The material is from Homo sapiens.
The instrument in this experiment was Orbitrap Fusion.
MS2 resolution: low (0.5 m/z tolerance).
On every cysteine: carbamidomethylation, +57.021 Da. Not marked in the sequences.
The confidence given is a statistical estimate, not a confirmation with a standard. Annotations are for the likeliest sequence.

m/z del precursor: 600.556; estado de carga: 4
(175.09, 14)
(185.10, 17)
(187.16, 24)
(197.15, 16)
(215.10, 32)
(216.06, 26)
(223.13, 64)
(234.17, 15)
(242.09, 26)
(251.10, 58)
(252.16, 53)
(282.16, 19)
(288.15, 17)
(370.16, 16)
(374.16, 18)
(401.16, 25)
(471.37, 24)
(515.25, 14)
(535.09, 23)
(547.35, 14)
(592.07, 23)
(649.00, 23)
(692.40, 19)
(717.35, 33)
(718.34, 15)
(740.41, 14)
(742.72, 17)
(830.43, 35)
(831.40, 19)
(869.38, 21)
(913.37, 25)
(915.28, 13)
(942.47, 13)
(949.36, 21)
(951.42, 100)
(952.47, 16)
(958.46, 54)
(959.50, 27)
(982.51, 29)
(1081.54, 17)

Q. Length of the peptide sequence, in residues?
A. The peptide is 23 residues long.

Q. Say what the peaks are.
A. a2 = 187.16, b2-H2O = 197.15, b2 = 215.10, y2-H2O = 234.17, y2 = 252.16, b4 = 401.16, y4-H2O = 471.37, y11 2+ = 649.00, y12 2+ = 692.40, y6 = 740.41, b17 2+ = 830.43, y7 = 869.38, b10 = 915.28, y18-H2O 2+ = 942.47, y18 2+ = 951.42, y8 = 982.51, y9 = 1081.54

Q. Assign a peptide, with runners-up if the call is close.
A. LTADPGGSSETSSQVLENHTK(+8.01)PK(+8.01)
Certainty: 0.99

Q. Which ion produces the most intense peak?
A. m/z 951.42 represents y18 2+, namely the last 18 residues (GGSSETSSQVLENHTKPK), charge 2+.